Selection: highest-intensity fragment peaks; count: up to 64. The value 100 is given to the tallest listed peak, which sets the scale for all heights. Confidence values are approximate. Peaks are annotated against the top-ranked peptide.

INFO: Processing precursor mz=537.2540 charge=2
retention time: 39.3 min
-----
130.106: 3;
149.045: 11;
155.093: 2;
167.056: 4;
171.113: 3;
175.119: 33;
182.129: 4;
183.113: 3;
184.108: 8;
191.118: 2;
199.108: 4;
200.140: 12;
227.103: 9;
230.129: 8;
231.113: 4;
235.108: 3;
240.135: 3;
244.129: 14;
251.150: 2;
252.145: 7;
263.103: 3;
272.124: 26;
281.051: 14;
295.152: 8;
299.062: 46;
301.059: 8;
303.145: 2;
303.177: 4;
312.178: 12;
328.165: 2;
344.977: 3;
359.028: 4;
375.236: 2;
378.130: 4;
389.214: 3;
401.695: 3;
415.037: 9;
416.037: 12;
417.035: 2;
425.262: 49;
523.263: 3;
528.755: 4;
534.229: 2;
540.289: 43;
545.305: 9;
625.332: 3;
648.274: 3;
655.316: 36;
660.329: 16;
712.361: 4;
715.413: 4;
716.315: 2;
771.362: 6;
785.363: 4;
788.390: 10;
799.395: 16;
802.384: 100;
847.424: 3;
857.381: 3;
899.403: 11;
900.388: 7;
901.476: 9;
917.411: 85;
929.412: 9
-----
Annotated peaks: 175.12 (y1 +R) | 312.18 (y2 +H) | 425.26 (y3 +I) | 540.29 (y4 +D) | 655.32 (y5 +D) | 328.17 (y5++) | 802.38 (y6 +F) | 401.70 (y6++) | 917.41 (y7 +D) | 272.12 (b2 +(cam)-VD) | 295.15 (y2-NH3) | 523.26 (y4-NH3) | 785.36 (y6-NH3) | 900.39 (y7-NH3) | 244.13 (a2) | 235.11 (internal DF-CO) | 251.15 (internal IH) | 263.10 (internal DF) | 378.13 (internal DFD)
Suggested sequence: (cam)-VDFDDIHR
ID confidence: 0.85
Modifications: carbamidomethylation on the N-terminus
Formula: C46H68N14O16
Theoretical neutral mass: 1072.4938 Da
Mass error: -0.3 ppm
Cleavages seen: 7 of 7
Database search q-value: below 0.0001
Observed mass: 1072.493 Da
Residues the ladder does not order: none

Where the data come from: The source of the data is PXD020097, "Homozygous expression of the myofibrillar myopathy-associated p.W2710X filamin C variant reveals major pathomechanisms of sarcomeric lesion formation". Sampled organism(s): Mus musculus. Conditions of this sample: material: soleus muscle fiber sarcoplasm, laser-microdissected; extract: tryptic digest. Proteolysis was carried out with trypsin. The peptides were measured on Q Exactive.